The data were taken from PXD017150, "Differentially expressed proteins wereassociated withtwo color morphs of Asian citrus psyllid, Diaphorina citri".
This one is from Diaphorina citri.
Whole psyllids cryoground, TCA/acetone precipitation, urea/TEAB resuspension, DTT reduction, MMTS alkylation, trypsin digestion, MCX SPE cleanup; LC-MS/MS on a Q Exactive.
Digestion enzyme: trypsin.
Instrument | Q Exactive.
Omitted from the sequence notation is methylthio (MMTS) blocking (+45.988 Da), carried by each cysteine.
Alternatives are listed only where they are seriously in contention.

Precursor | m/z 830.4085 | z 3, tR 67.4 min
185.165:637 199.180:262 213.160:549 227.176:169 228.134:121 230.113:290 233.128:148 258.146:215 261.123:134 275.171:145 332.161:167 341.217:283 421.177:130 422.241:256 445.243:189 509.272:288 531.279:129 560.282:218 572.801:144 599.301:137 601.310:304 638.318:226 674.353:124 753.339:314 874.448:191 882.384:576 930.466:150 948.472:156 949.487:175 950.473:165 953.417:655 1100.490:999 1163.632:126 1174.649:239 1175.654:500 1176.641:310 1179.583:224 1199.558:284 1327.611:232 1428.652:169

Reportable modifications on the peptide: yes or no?
Nope.

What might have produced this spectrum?
1. IVTDSTPYALTGAVFAEDESFQK (confidence 99%)

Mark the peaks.
1100.49 is y9, 953.42 is y8, 185.17 is a2, 882.38 is y7, 213.16 is b2, 753.34 is y6, 230.11 is internal TGA, 509.27 is y4, 1199.56 is y10, 422.24 is y3, 1327.61 is y12, 638.32 is y5, 1179.58 is y22-H2O 2+, 258.15 is y2-NH3, 445.24 is internal PYAL, 1428.65 is y13, 332.16 is internal PYA, 948.47 is b9, 930.47 is b9-H2O, 233.13 is internal PY-CO, 275.17 is y2, 599.30 is b6-H2O, 261.12 is internal PY, 228.13 is internal GAV

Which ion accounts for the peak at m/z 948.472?
Peak at m/z 948.472, assigned b9: the first 9 residues (IVTDSTPYA), charge 1+.